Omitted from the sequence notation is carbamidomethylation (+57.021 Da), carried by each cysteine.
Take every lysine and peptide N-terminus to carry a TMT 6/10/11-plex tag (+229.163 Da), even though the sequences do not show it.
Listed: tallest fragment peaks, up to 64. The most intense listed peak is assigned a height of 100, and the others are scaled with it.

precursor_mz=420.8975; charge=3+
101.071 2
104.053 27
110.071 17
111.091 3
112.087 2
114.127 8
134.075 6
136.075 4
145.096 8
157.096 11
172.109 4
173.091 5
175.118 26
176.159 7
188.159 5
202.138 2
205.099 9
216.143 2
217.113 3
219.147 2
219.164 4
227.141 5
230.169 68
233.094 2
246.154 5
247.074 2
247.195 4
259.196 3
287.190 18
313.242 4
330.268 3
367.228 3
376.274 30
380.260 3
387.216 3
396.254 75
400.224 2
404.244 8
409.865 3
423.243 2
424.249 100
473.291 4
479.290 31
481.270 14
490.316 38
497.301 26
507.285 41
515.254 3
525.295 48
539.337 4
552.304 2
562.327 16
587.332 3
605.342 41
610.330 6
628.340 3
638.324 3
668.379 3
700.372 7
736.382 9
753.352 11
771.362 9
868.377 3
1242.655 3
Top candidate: GHTMDNK
Confidence in the match: very high
Modifications: only the fixed ones
Elemental formula: C47[13C]8H91N13[15N]2O16S
Precursor mass error: +0.7 ppm
Intensity explained: 71%
Cleavages seen: 6 of 6
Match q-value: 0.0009
Source protein: Uncharacterized protein (NEMVEDRAFT_v1g216814, A7SSK6)
Protein positions: 48-54
Species: Nematostella vectensis
Observed mass: 1259.671 Da
Order taken from the database: none
Ion assignments: 376.274 -> y1, 490.316 -> y2, 605.342 -> y3, 736.382 -> y4, 287.190 -> b1, 424.249 -> b2, 525.295 -> b3, 771.362 -> b5, 473.291 -> y2-NH3, 587.332 -> y3-H2O, 507.285 -> b3-H2O, 638.324 -> b4-H2O, 753.352 -> b5-H2O, 868.377 -> b6-NH3, 259.196 -> a1, 396.254 -> a2, 497.301 -> a3, 205.099 -> int TM-CO, 233.094 -> int TM, 247.074 -> int MD, 104.053 -> imm M, 110.071 -> imm H, 230.169 -> cleaved tag

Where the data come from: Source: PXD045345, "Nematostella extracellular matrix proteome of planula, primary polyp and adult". Species: Nematostella vectensis. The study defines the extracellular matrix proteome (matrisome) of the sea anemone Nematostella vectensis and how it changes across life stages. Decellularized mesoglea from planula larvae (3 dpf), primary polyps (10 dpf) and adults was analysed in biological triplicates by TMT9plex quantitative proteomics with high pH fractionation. The sample: material: decellularized mesoglea (extracellular matrix). The digesting enzyme was trypsin. Analysis was carried out on Q Exactive.